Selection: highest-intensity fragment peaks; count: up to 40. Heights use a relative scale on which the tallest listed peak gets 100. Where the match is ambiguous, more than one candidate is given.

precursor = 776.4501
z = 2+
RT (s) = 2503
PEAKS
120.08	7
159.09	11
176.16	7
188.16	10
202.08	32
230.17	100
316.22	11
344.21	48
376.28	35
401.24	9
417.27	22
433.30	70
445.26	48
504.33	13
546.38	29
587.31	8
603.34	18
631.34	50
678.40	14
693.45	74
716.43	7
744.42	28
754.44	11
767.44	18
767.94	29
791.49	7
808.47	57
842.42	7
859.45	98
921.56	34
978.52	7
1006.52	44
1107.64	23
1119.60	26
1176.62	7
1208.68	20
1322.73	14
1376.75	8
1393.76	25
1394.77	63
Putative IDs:
1. (+229.16)-NTWIDFIGK(+229.16) | 0.99
Modifications: a TMT 6/10/11-plex tag on the N-terminus and a TMT 6/10/11-plex tag on K9
Calculated monoisotopic mass: 1550.8863 Da
Mass error: -0.4 ppm
Intensity explained: 81%
Bonds covered: 8 of 8
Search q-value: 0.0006
Measured neutral mass: 1550.886 Da
Residues the ladder does not order: none
Annotation: 120.08 imm F, 159.09 imm W, 230.17 cleaved tag, 316.22 a1, 344.21 b1, 376.28 y1, 417.27 a2, 433.30 y2, 445.26 b2, 546.38 y3, 603.34 a3, 631.34 b3, 693.45 y4, 716.43 a4, 744.42 b4, 767.44 precursor-H2O^2, 767.94 precursor-NH3^2, 808.47 y5, 842.42 b5-NH3, 859.45 b5, 921.56 y6, 978.52 a6, 1006.52 b6, 1107.64 y7, 1119.60 b7, 1176.62 b8, 1208.68 y8

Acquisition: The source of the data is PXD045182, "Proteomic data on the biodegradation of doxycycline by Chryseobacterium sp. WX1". Taxon: Chryseobacterium sp. P567. Sample conditions: strain: WX1; material: cells; time: 24 h; medium: doxycycline degradation medium. The digest was prepared with trypsin. Data were collected with HCD fragmentation on Orbitrap Exploris 480.